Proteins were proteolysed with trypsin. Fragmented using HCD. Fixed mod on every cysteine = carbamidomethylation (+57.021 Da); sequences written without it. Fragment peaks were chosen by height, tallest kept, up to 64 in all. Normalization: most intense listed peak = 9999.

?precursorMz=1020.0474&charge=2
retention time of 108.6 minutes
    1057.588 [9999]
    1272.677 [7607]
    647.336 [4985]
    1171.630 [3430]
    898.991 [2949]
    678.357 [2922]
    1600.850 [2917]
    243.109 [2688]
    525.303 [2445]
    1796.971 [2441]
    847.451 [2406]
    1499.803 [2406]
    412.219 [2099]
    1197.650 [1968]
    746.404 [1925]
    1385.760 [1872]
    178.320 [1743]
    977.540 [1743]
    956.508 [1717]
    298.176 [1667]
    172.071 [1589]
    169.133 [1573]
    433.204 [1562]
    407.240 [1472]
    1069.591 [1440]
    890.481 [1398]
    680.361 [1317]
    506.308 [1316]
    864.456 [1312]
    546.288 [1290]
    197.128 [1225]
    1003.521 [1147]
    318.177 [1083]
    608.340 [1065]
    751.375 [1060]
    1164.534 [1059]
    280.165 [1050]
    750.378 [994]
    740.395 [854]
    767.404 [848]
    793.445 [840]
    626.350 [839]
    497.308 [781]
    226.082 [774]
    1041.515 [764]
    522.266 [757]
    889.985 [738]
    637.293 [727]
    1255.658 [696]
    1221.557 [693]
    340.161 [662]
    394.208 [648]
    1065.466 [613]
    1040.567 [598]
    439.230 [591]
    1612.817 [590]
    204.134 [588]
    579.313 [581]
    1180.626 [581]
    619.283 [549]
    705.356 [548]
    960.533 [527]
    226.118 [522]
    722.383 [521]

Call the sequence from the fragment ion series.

At charge 2+, a precursor m/z of 1020.0474 gives a neutral mass of 2038.080 Da.

y ions: C-terminus first, starting mass water plus a proton (19.018):
y2 204.134: +185.116 = a gap consistent with G + K
y3 318.177: +114.043 = N
y4 433.204: +115.027 = D
y5 546.288: +113.084 = L/I
y6 647.336: +101.048 = T
y7 746.404: +99.068 = V
y8 847.451: +101.047 = T
y9 960.533: +113.082 = L/I
y10 1057.588: +97.055 = P
y11 1171.630: +114.042 = N
y12 1272.677: +101.047 = T
y13 1385.760: +113.083 = L/I
y14 1499.803: +114.043 = N
y15 1600.850: +101.047 = T
y17 1796.971: +196.121 = a gap consistent with P + V
What is left from the last y ion to MH+: 242.12 = a gap consistent with E + L/I, or N + Q

b fragments, read from the N-terminus, starting with one proton (1.007):
b2 172.071: +171.064 = a gap consistent with G + N
b3 243.109: +71.038 = A
b4 340.161: +97.052 = P
b5 439.230: +99.069 = V
b(n) 767.404: +328.174 = a gap (residues unknown)

Putting the steps together: [171.064]APVTNLTNPLTVTLDN[185.116]. This is not a full sequence. L = Leu or Ile.

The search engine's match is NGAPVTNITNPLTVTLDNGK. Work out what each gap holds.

NG accounts for the 171.064 gap (calc. 171.064).
GK accounts for the 185.116 gap (calc. 185.116).
Peptide mass: 2038.069 Da (calculated).

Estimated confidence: very high, 99%
Fragment annotation:
204.134: y2+
318.177: y3+
433.204: y4+
546.288: y5+
647.336: y6+
746.404: y7+
847.451: y8+
960.533: y9+
1057.588: y10+
1171.630: y11+
1272.677: y12+
1385.760: y13+
1499.803: y14+
1600.850: y15+
1796.971: y17+
898.991: y17++
172.071: b2+
243.109: b3+
340.161: b4+
439.230: b5+
767.404: b8+
1040.567: y10-NH3+
1255.658: y12-NH3+
889.985: y17-H2O++
890.481: y17-NH3++
226.082: b3-NH3+
522.266: b6-H2O+
637.293: b7-NH3+
750.378: b8-NH3+
169.133: int(PV-CO)
197.128: int(PV)
226.118: int(GAP)
280.165: int(PVT-H2O)
298.176: int(PVT)
412.219: int(PVTN)
525.303: int(PVTNI)
626.350: int(PVTNIT)
Probable co-eluting peptide: KEFNKDGMDVGPQSDNVQLYITFEGVK, charge 3, m/z 1020.17; its peaks: y5+ 579.313, y6+ 680.361, y7+ 793.445, y8+ 956.508, b9+ 1065.466, y9+ 1069.591, b10+ 1164.534, y10+ 1197.650, b11+ 1221.557, y14+ 1612.817